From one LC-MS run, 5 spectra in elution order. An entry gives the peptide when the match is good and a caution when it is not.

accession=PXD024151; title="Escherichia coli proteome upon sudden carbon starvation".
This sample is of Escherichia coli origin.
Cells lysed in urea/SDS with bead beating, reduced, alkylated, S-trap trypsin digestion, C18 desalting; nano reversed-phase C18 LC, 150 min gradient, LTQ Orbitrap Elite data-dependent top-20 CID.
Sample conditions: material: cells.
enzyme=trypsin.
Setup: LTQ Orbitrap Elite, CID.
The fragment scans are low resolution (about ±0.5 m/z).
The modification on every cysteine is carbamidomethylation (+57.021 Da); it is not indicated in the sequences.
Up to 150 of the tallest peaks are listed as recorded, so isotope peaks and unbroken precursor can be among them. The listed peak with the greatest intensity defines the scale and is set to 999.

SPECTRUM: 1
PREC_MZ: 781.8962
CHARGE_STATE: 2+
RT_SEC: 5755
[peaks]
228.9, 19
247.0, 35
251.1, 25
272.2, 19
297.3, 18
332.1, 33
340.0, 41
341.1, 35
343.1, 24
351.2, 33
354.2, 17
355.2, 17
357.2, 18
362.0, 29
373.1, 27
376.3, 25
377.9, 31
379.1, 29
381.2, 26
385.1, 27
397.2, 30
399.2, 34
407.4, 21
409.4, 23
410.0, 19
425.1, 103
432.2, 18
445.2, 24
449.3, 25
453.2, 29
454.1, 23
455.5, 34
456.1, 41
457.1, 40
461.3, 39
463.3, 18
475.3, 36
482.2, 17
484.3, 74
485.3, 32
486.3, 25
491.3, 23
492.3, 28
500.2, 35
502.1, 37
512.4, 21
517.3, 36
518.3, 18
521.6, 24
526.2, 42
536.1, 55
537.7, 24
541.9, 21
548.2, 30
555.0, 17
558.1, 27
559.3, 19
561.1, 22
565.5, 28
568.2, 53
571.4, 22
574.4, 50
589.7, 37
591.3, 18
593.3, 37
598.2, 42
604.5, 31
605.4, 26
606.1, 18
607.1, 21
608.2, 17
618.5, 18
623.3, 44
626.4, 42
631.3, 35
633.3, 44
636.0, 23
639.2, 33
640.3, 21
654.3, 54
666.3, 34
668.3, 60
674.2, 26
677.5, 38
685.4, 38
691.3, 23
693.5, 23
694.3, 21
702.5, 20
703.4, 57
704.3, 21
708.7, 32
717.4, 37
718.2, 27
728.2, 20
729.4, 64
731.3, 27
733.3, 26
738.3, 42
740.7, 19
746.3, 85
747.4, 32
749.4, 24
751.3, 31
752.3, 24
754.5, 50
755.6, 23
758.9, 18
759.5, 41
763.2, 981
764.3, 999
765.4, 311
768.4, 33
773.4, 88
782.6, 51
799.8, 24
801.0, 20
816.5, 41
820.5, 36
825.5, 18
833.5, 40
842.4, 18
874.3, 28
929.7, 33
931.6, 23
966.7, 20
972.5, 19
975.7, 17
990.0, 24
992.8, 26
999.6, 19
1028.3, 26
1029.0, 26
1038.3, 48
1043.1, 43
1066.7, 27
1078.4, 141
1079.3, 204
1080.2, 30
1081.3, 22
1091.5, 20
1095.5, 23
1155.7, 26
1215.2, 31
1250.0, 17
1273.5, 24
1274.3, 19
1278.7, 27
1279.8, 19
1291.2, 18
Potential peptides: unidentified

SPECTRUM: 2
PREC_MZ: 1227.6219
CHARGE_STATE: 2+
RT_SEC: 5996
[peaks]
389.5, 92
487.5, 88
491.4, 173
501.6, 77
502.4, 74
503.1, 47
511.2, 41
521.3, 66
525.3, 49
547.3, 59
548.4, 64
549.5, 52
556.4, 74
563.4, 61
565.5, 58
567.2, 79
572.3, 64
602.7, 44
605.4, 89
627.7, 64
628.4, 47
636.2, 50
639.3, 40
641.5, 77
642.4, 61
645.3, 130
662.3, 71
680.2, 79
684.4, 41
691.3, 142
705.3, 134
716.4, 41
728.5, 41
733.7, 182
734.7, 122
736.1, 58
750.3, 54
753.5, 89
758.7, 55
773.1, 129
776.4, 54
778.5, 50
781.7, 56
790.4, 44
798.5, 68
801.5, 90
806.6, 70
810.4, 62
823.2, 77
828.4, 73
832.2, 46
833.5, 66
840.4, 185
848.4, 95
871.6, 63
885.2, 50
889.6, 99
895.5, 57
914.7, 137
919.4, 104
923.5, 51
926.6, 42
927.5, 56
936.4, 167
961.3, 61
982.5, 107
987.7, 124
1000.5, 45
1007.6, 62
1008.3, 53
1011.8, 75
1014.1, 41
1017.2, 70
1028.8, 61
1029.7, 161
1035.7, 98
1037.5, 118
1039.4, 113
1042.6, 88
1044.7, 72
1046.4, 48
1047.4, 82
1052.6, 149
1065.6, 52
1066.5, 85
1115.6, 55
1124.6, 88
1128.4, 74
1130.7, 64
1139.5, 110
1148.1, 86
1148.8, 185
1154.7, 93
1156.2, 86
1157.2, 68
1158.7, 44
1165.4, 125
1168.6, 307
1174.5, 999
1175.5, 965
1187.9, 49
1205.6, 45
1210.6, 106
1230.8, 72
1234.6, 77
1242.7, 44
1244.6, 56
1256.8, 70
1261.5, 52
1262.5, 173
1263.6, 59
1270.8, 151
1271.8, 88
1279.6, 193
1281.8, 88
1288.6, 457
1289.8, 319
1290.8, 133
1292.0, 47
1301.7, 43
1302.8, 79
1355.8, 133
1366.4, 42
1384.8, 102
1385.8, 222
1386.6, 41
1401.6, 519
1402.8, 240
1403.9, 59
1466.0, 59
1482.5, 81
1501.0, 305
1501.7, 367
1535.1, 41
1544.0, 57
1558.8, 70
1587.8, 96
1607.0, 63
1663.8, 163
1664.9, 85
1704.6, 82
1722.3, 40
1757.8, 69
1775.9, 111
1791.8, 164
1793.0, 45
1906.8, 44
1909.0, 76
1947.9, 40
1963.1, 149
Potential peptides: no peptide assigned

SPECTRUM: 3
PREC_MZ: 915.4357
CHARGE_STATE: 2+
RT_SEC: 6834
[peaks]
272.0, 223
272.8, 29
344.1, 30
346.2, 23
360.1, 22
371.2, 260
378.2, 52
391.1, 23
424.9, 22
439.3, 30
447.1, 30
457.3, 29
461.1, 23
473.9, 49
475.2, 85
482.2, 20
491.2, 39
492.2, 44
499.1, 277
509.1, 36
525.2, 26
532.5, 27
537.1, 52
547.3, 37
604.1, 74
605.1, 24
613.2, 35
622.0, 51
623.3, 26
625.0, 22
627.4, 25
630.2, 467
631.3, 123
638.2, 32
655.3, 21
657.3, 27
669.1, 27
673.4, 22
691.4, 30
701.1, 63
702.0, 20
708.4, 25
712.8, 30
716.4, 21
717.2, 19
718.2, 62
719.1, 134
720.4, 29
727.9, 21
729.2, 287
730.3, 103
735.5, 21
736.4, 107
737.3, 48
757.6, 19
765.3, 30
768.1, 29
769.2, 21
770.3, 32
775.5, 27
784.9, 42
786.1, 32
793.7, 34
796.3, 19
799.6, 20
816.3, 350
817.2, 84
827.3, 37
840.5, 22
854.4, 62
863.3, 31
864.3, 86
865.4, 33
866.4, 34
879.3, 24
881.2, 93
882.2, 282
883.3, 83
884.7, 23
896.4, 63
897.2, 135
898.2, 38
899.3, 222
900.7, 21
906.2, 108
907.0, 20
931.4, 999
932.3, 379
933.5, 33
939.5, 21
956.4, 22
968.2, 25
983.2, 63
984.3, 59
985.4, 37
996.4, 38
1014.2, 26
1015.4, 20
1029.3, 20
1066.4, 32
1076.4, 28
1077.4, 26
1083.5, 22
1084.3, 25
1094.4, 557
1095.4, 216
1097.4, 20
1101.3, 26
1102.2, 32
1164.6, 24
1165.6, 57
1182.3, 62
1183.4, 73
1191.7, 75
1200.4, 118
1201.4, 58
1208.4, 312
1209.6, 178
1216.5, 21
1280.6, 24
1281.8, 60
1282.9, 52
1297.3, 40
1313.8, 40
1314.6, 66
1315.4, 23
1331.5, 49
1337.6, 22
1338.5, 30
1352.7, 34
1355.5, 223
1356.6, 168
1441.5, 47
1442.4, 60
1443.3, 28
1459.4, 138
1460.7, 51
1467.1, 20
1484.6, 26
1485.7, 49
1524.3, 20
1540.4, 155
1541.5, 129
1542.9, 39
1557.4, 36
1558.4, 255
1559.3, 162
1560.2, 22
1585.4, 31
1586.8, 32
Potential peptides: no peptide assigned

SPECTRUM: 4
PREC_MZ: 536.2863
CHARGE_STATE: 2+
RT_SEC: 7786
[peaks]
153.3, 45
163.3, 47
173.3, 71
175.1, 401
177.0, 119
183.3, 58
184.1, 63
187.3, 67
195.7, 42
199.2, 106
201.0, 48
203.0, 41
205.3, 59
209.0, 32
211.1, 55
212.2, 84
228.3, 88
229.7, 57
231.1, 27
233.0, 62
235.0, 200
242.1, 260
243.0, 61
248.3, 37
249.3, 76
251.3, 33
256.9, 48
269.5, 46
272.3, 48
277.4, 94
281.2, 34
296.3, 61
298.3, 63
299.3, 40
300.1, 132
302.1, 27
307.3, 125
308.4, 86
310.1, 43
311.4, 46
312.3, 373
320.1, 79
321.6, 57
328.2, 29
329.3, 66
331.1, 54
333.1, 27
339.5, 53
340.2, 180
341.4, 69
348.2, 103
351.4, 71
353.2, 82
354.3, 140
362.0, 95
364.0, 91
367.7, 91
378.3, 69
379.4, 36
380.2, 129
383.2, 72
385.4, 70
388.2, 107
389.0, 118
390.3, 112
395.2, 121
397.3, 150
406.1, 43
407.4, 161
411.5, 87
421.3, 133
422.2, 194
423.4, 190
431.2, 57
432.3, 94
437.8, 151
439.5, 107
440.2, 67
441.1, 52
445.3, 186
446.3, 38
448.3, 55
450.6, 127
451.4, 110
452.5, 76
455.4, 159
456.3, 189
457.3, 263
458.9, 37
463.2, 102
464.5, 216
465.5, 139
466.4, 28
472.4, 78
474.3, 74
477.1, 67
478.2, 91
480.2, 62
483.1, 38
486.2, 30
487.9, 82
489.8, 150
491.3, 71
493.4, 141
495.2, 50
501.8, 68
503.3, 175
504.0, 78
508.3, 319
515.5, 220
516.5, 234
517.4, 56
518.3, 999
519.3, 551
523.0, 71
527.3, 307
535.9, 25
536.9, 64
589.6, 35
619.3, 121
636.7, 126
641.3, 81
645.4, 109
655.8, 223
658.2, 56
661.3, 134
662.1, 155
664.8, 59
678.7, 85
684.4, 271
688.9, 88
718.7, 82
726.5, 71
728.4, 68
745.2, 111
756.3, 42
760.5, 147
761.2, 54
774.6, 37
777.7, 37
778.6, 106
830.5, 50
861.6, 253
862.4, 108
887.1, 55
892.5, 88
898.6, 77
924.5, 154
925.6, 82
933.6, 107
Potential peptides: no reliable match

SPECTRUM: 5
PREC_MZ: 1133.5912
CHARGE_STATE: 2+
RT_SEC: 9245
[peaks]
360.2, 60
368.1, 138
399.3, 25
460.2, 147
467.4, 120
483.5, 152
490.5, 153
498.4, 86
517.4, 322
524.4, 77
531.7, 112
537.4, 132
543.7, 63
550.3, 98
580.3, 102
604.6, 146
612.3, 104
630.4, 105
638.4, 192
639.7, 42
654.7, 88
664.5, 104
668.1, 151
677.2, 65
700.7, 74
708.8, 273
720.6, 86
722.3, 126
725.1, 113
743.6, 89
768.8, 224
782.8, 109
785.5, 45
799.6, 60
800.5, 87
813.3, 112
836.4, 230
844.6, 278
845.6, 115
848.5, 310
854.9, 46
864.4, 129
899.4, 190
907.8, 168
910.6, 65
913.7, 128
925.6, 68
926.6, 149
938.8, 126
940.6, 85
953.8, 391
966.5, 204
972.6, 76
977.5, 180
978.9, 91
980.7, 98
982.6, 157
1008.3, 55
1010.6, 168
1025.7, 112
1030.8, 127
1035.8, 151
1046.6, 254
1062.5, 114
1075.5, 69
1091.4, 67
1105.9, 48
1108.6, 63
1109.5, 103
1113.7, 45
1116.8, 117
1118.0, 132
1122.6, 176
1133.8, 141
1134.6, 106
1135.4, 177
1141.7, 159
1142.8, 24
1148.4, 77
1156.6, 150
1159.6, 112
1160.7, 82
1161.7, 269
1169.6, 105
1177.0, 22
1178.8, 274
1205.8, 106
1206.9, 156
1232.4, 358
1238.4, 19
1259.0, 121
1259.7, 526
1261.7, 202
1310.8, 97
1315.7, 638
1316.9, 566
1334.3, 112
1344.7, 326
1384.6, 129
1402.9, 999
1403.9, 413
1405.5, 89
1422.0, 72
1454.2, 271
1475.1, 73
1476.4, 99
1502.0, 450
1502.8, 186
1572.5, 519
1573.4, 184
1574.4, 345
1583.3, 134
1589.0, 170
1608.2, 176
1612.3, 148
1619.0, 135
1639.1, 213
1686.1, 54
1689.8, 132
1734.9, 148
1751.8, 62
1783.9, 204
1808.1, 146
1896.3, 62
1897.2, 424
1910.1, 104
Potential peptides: not identified